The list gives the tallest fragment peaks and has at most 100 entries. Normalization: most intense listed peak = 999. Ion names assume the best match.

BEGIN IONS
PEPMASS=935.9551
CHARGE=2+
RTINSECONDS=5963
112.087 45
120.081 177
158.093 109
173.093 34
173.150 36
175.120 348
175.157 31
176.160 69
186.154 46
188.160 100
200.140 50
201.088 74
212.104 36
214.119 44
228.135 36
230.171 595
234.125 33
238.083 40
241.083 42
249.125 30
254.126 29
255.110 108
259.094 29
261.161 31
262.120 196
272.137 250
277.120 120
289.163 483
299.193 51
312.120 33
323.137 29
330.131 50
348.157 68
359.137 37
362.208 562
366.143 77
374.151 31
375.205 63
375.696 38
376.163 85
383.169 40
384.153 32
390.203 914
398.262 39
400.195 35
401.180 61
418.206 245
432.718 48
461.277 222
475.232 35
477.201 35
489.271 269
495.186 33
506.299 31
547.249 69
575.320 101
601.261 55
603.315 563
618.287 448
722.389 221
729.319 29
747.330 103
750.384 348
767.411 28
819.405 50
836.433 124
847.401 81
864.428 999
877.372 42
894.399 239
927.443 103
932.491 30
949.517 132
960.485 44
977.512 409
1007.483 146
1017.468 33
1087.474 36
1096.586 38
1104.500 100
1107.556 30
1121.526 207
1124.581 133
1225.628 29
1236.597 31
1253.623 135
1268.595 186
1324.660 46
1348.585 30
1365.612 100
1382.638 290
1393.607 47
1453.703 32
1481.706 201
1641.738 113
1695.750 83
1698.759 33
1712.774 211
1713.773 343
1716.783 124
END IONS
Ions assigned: 175.120 = y1 +R; 289.163 = y2 +N; 418.206 = y3 +E; 547.249 = y4 +E; 618.287 = y5 +A; 747.330 = y6 +E; 894.399 = y7 +F; 1007.483 = y8 +I; 1121.526 = y9 +N; 1268.595 = y10 +F; 1382.638 = y11 +N; 1481.706 = y12 +V; 390.203 = b1 +[+229.1629]-C[+57.0215]; 489.271 = b2 +V; 603.315 = b3 +N; 750.384 = b4 +F; 864.428 = b5 +N; 977.512 = b6 +I; 1124.581 = b7 +F; 1253.623 = b8 +E; 1324.660 = b9 +A; 1453.703 = b10 +E; 158.093 = y1-NH3; 272.137 = y2-NH3; 400.195 = y3-H2O; 401.180 = y3-NH3; 601.261 = y5-NH3; 729.319 = y6-H2O; 877.372 = y7-NH3; 1104.500 = y9-NH3; 1365.612 = y11-NH3; 847.401 = b5-NH3; 960.485 = b6-NH3; 1107.556 = b7-NH3; 1236.597 = b8-NH3; 362.208 = a1; 461.277 = a2; 575.320 = a3; 722.389 = a4; 836.433 = a5; 949.517 = a6; 1096.586 = a7; 1225.628 = a8; 927.443 = p-NH3++; 173.093 = int(EA-CO); 200.140 = int(NI-CO); 201.088 = int(EA); 214.119 = int(VN); 228.135 = int(NI); 234.125 = int(NF-CO); 241.083 = int(EE-H2O); 249.125 = int(FE-CO); 259.094 = int(EE); 261.161 = int(IF); 262.120 = int(NF); 277.120 = int(FE); 312.120 = int(EAE-H2O); 330.131 = int(EAE); 348.157 = int(FEA); 375.205 = int(FNI); 376.163 = int(NFN); 475.232 = int(VNFN); 477.201 = int(FEAE); 112.087 = Imm-R-NH3; 120.081 = Imm-F; 230.171 = cleaved tag
Likeliest peptide: [+229.1629]-C[+57.0215]VNFNIFEAEENR (very strong)
Molecular formula: C78[13C]4H124N21[15N]O26S
Bond coverage: 12 of 12
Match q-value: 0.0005
Protein: Dinitrogenase iron-molybdenum cofactor biosynthesis protein (Dhaf_1986, B8FRB1)
Position in protein: 20-32
Neutral mass: 1869.896 Da

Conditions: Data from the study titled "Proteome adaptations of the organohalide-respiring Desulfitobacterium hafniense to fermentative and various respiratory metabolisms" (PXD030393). Organism: Desulfitobacterium hafniense DCB-2. Recorded for this sample: strain: DCB-2; material: cells; extract: OFF-Gel peptide fraction; fraction: 01. Cleaved with trypsin. Setup: Orbitrap Fusion Lumos, HCD.